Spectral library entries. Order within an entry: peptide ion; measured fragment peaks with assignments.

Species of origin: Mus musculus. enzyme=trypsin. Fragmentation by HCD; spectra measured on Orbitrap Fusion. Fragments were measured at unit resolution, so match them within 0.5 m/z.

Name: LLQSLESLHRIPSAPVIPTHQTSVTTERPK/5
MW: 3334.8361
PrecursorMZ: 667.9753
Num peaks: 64
120.25 3
129.18 2 y1-H2O+
173.25 3
180.20 8
197.26 4
199.28 33 a2+
200.29 5
201.20 4
216.28 4
227.31 14 b2+
244.23 6 y2+
261.23 8
315.94 3 y5++
329.30 3
355.30 5 b3+
357.22 3
359.14 3
366.46 6 y6++
428.42 13
429.28 4
430.18 5
476.42 4
488.71 3
494.90 13
527.43 4
529.41 5 y4+
532.63 5
565.32 5
572.41 5
597.93 10 y16+++
619.57 10
630.47 11 y5+
642.48 10 y11++
660.09 11
692.18 8
741.39 32 y13++
742.12 55
746.39 24
774.25 100
778.59 47
798.09 16 y14++
806.73 16
818.46 9 y22+++
856.39 8
871.73 33 b16++
872.61 15
896.20 12 y16++
917.46 5 y8+
928.21 16 b17++ or y25+++
929.17 6
961.48 4
965.78 5
994.86 7
1018.51 8
1019.52 3
1023.72 8 y19++
1058.56 2
1075.56 14
1076.58 7
1114.61 1
1146.63 3 y10+
1147.61 3 y10+ isotope
1290.74 2 b11+
1291.72 2
Confidence: secure

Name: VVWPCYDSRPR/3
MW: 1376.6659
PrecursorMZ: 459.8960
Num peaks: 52
159.06 37 imm. W
170.08 8
171.17 54 a2+
175.07 6 y1+
185.14 8
199.17 18 b2+
201.15 4
203.16 5
215.18 4
239.10 4
258.21 29 y4++
272.21 8 y2+
310.27 3
360.18 4
379.09 4
388.23 6
394.01 3
397.21 4 y6++
446.26 7
448.83 11 y7++
488.47 8
497.36 100 y8++
498.29 16
515.28 8 y4+
524.90 6
581.60 14 y9-H2O++ or y9-NH3++
582.21 8
590.42 66 y9++
591.28 14
619.37 15
639.89 9 y10++
640.88 2
665.20 4
676.41 2
678.31 3
706.33 5
718.42 3
719.33 3
720.31 3
721.34 19
722.34 4
805.29 2
819.38 2
820.34 4
879.39 3 y7-NH3+
896.43 3 y7+
897.39 2 y7+ isotope
976.40 2 y8-NH3+
977.40 2
993.42 4 y8+
994.46 2 y8+ isotope
995.46 1
Confidence: secure